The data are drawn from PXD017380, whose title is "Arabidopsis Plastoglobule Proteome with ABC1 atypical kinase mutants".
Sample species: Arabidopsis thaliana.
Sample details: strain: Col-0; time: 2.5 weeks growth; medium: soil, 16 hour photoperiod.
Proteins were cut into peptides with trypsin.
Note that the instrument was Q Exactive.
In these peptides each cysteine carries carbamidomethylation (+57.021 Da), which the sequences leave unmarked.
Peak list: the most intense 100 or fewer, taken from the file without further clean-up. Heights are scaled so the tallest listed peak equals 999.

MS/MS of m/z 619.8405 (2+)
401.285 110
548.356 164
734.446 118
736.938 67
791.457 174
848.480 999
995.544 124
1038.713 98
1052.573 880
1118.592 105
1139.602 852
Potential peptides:
1) VSGFGGWFLLR: 99%
Bonds covered: 8 of 10
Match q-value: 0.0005
Neutral mass: 1237.666 Da
Assigned peaks: 848.480: y7+ | 1052.573: y9+ | 1139.602: y10+ | 791.457: y6+ | 548.356: y4+ | 995.544: y8+ | 734.446: y5+ | 401.285: y3+